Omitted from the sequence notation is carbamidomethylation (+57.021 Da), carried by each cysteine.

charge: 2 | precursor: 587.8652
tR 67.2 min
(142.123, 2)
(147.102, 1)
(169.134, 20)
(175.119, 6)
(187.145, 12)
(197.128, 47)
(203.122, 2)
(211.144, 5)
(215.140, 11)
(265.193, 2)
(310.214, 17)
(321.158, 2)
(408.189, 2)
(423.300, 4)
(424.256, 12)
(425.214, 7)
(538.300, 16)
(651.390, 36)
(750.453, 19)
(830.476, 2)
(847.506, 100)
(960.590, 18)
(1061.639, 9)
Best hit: ITLPVILSYR
Estimated confidence: high, 99%
Lower-ranked matches: none found
Mods: none
Chemical formula: C56H95N13O14
Calculated monoisotopic mass: 1173.7121 Da
Precursor mass error: +3.1 ppm
Cleavages seen: 8 of 9
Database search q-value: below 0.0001
Source protein: Octaprenyl diphosphate synthase (BruAb1_0424, Q57EW4)
Interpreted peaks: 175.119 (y1 +R); 425.214 (y3 +SY); 538.300 (y4 +L); 651.390 (y5 +I); 750.453 (y6 +V); 847.506 (y7 +P); 424.256 (y7 2+); 960.590 (y8 +L); 1061.639 (y9 +T); 215.140 (b2 +IT); 321.158 (y2-NH3); 408.189 (y3-NH3); 830.476 (y7-NH3); 197.128 (b2-H2O); 310.214 (b3-H2O); 187.145 (a2); 211.144 (int LP); 423.300 (int LPVI)

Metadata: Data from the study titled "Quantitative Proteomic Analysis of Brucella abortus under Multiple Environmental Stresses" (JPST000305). Organism of origin: Brucella abortus. Sample details: strain: 104-M; material: cells. Enzyme: trypsin. Mass spectrometer: Q Exactive.